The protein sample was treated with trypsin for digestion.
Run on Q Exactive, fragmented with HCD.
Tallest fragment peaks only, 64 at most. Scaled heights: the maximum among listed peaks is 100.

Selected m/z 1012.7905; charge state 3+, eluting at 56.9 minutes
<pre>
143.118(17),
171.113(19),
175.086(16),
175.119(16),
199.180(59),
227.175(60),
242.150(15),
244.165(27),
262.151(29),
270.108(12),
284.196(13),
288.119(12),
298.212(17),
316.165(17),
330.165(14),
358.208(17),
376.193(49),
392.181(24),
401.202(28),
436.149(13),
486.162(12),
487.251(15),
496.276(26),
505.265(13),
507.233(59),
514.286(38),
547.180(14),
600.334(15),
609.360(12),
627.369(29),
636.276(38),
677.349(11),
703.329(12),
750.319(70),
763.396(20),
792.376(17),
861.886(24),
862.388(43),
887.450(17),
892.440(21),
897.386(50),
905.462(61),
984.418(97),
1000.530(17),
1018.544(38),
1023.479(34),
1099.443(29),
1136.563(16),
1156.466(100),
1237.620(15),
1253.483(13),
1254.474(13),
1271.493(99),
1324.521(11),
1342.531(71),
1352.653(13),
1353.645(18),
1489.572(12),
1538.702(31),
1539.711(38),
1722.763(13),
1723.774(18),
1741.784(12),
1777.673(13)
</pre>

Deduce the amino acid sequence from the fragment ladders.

The precursor sits at m/z 1012.7905 with charge 3+, so the neutral mass is 3035.350 Da.

y series, C-terminal end first, starting from the mass of water plus a proton (19.018):
y1 175.119: +156.101 = R
y2 262.151: +87.032 = S
y3 376.193: +114.042 = N
y4 507.233: +131.040 = M
y5 636.276: +129.043 = E
y6 750.319: +114.043 = N
y7 897.386: +147.067 = F
y8 984.418: +87.032 = S
y9 1099.443: +115.025 = D
y10 1156.466: +57.023 = G
y11 1271.493: +115.027 = D
y12 1342.531: +71.038 = A
y13 1489.572: +147.041 = M(+15.99)
y(n) 1777.673: +288.101 = a gap that may be C(+57.02) + Q (this step gives no order)
Intact peptide (MH+) less the final y ion: 1258.68 = a gap, left open

b ions, from the N-terminus, starting at a proton (1.007):
b2 227.175: +226.168 = tentatively L/I + L/I
b3 298.212: +71.037 = A
b5 514.286: +216.074 = a gap that may be D + T, or E + S (this step gives no order)
b6 627.369: +113.083 = L/I
b8 905.462: +278.093 = a gap that may be D + Y, or F + M, or M + M(+15.99) (this step gives no order)
b9 1018.544: +113.082 = L/I

The complement of y 1777.673 lies 241.15 from b 1018.544: a gap that may be L/I + Q (this step gives no order)

Putting the steps together: {226.168}A{216.074}L{278.093}L{241.15}{288.101}M[Oxidation]ADGDSFNEMNSR. This is not a full sequence. I and L are not distinguished.

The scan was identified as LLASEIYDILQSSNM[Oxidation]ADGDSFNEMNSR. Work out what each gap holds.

LL accounts for the 226.168 gap (calc. 226.168).
SE accounts for the 216.074 gap (calc. 216.075).
YD accounts for the 278.093 gap (calc. 278.090).
LQ accounts for the 241.15 gap (calc. 241.143).
SSN accounts for the 288.101 gap (calc. 288.107).
Peptide mass: 3035.349 Da (calculated).

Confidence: 0.99
Peak labels: 175.119 (y1), 199.180 (a2), 227.175 (b2), 242.150 (internal LQ), 262.151 (y2), 270.108 (internal ASE-H2O), 288.119 (internal ASE), 298.212 (b3), 330.165 (internal SEI), 376.193 (y3), 392.181 (internal IYD), 401.202 (internal LASE), 436.149 (internal SSNM[Oxidation]), 496.276 (b5-H2O), 505.265 (internal IYDI), 507.233 (y4), 514.286 (b5), 609.360 (b6-H2O), 627.369 (b6), 636.276 (y5), 750.319 (y6), 887.450 (b8-H2O), 897.386 (y7), 905.462 (b8), 984.418 (y8), 1000.530 (b9-H2O), 1018.544 (b9), 1099.443 (y9), 1156.466 (y10), 1253.483 (y11-H2O), 1254.474 (y11-NH3), 1271.493 (y11), 1324.521 (y12-H2O), 1342.531 (y12), 1489.572 (y13), 1777.673 (y16)